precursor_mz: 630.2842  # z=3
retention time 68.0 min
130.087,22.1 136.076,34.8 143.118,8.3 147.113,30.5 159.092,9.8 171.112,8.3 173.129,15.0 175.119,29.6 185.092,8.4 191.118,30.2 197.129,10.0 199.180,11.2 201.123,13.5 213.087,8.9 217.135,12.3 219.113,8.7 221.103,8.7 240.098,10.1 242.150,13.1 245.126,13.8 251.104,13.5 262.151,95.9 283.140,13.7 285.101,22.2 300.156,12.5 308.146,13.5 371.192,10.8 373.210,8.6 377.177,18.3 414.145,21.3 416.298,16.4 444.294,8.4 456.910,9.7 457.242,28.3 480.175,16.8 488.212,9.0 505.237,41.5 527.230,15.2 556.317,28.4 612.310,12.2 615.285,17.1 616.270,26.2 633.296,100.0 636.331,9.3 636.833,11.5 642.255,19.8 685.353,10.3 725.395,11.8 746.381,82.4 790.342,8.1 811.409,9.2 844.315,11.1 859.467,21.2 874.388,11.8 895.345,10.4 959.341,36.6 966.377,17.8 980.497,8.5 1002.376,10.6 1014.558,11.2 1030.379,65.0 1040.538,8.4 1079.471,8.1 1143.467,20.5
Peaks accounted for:
mz,ion
175.119,y_1
262.151,y_2
377.177,y_3
505.237,y_4
633.296,y_5
746.381,y_6
859.467,y_7
285.101,b_2
414.145,b_3
527.230,b_4
642.255,b_5
844.315,b_7
959.341,b_8
480.175,b_8²⁺
1030.379,b_9
1143.467,b_10
245.126,y_2-NH3
488.212,y_4-NH3
615.285,y_5-H2O
616.270,y_5-NH3
308.146,y_5-H2O²⁺
457.242,y_8-NH3²⁺
221.103,b_2-CH4SO
895.345,b_8-CH4SO
966.377,b_9-CH4SO
1079.471,b_10-CH4SO
242.150,internal-LQ
300.156,internal-DAL
Suggested sequence: M(+15.99)HELDSDDALLQQDSR - 99%
Mods: oxidation on M1
Calculated monoisotopic mass: 1887.8269 Da
Share of listed intensity explained: 63%
Order taken from the database: M1-H2, S6-D7

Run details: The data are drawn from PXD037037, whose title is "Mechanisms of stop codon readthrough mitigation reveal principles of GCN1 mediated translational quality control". Species in the dataset: Caenorhabditis elegans and Homo sapiens. The peptides come from proteins digested with trypsin. Recorded with HCD fragmentation (instrument: Q Exactive HF).